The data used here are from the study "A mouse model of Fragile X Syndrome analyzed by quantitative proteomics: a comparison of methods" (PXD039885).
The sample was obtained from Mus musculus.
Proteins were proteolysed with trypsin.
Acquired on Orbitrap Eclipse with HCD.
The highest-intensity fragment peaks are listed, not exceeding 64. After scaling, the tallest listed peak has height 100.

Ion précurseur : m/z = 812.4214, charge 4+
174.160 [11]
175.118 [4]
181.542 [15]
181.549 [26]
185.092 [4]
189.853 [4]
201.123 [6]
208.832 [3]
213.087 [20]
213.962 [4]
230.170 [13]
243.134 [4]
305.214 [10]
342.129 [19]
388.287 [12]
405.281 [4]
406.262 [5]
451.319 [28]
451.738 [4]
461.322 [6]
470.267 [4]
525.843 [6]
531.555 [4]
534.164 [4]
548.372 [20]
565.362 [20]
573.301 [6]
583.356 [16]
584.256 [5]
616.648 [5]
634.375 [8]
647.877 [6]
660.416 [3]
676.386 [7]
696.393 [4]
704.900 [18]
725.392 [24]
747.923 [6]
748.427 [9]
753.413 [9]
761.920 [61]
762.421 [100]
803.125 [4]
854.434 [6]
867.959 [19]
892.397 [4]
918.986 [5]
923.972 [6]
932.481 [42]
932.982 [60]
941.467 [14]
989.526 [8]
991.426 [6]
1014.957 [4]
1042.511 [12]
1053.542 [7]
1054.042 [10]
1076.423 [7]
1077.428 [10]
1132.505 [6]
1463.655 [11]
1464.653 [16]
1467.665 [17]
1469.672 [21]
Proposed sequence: (+304.21)-K(+304.21)AIEDEGGNPDEIEVTSEC(+57.02)NK(+304.21) - 99%
Modified residues: a TMTpro tag on the N-terminus, a TMTpro tag on K1, carbamidomethylation on C19 and a TMTpro tag on K21; Elemental formula: C118[13C]21H227N29[15N]6O50S; Monoisotopic mass: 3245.6543 Da; Mass error: +0.7 ppm; Intensity explained: 60%; Bond coverage: 16 of 20; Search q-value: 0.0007; Source protein: Scaffold attachment factor B1 (Safb, D3YXK2); Residues: 63-83; Neutral mass: 3245.656 Da; Residues the ladder does not order: K1-I3, P10-D11, I13-E14
Ions assigned: {"b9++ M+1": 762.421, "b9++": 761.920, "b12++ M+1": 932.982, "b12++": 932.481, "y1+": 451.319, "y3+": 725.392, "y2+": 565.362, "internal PDE": 342.129, "b11++": 867.959, "b8++": 704.900, "b5++": 583.356, "y5+": 941.467, "y6+": 1042.511, "b14++ M+1": 1054.042, "cleaved tag": 305.214, "b9-NH3++": 753.413, "b7++": 676.386, "b14++": 1053.542, "b3++": 461.322, "b4++": 525.843, "b6++": 647.877, "b12-NH3++": 923.972, "y4+": 854.434, "internal PDEIE": 584.256}